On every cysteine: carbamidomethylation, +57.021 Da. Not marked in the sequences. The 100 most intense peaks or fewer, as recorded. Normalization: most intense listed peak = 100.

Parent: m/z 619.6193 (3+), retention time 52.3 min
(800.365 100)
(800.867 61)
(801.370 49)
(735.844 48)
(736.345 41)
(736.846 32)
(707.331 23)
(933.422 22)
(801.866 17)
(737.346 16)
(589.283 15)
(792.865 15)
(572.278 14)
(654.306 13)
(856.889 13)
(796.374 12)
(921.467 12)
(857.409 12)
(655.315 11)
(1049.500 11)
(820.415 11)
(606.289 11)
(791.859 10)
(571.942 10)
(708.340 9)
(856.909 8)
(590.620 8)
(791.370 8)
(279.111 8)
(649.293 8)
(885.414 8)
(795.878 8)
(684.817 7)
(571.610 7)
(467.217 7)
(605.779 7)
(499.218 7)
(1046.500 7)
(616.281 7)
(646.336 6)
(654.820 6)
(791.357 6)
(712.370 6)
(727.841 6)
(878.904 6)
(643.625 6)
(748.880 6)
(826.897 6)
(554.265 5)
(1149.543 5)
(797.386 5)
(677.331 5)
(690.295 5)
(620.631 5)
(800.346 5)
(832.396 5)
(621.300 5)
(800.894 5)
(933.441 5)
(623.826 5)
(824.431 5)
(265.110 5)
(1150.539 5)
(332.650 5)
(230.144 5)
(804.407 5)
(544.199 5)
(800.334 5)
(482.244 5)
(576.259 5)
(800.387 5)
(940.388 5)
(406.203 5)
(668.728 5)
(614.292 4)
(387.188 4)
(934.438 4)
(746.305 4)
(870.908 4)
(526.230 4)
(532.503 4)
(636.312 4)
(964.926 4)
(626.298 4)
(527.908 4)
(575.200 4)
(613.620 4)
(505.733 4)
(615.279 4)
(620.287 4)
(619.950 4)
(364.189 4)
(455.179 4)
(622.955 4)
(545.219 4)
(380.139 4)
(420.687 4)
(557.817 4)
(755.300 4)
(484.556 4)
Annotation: 649.293 [y5], 796.374 [y6 +F], 933.422 [y7 +H], 467.217 [y7(2+)], 1046.500 [y8 +L], 654.306 [y10(2+) +NF], 735.844 [y11(2+) +Y], 800.365 [y12(2+) +E], 856.909 [y13(2+) +I], 571.610 [y13(3+)], 885.414 [y14(2+) +G], 387.188 [b4], 791.357 [y12-H2O(2+)], 791.859 [y12-NH3(2+)], 613.620 [precursor-H2O(3+)], 571.942 [y13(3+) 13C], 572.278 [y13(3+) 13C2], 736.345 [y11(2+) 13C], 736.846 [y11(2+) 13C2], 737.346 [y11(2+) 13C3], 800.867 [y12(2+) 13C], 801.370 [y12(2+) 13C2], 801.866 [y12(2+) 13C3], 857.409 [y13(2+) 13C]
Proposed peptides:
* SGIEYNFLHFDCNLK (very high, 99%)
PTMs: only the fixed ones
Formula: C84H121N21O25S
Calculated mass: 1855.8563 Da
Precursor error: -10.9 ppm
Share of listed intensity explained: 53%
Cleavages seen: 9 of 14
From protein: Uncharacterized protein (NEF87_002777, A0ABY6HVV3)
Position in protein: 242-256
Neutral mass: 1855.836 Da
Order not shown by the fragments: N6-F7, D11-K15

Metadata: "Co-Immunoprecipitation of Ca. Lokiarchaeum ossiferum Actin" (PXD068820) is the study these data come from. The sample originates from Candidatus Lokiarchaeum ossiferum. Conditions of this sample: material: formaldehyde-crosslinked cell lysate; treatment: IgG beads (control); extract: immunoprecipitation, on-bead digest. Enzyme used for proteolysis: trypsin. MS/MS acquired on timsTOF HT.